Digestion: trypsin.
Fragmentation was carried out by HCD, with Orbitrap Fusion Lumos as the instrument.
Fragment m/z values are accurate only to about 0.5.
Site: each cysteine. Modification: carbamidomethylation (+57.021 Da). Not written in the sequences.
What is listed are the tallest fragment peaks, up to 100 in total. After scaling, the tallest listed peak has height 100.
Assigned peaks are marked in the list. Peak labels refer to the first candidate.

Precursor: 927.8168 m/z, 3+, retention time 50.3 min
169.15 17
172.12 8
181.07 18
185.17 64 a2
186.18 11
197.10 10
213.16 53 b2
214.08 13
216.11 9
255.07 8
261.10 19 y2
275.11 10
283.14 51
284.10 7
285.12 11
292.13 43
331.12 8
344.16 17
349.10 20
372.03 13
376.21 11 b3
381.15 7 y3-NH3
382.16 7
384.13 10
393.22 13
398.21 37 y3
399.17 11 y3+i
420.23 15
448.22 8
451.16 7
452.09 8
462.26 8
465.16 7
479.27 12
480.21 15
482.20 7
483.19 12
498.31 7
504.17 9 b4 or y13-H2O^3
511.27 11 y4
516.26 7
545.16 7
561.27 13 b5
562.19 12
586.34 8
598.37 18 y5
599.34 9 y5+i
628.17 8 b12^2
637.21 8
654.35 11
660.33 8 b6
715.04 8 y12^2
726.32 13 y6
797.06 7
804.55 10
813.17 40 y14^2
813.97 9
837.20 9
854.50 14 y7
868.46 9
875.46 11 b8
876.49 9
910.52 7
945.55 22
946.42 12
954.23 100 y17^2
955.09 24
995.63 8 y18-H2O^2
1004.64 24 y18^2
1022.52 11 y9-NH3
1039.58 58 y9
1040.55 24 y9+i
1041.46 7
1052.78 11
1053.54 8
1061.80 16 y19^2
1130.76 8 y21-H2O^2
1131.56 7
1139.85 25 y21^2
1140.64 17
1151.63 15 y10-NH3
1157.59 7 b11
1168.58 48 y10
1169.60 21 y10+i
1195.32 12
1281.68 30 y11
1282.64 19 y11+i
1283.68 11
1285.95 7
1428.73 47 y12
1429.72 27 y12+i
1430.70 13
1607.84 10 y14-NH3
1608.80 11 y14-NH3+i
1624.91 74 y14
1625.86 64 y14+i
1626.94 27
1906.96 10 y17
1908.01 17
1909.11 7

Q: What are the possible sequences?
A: VIYQGVNTPGQPVFLEGQQQSLHNK
Estimated probability: 0.99
Competing matches: nothing close

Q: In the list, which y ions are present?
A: y2, y3, y4, y5, y6, y7, y9, y10, y11, y12, y14, y17, y18, y19 and y21.

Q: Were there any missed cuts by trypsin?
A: Missed cleavages: none.

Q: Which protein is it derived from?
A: Isoform 4 of Myosin-binding protein C, slow-type (MYBPC1, Q00872-4), residues 1145 to 1169; it is shared, with other genes numbering 1.

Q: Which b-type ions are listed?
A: b2, b3, b5, b6, b8, b11 and b12.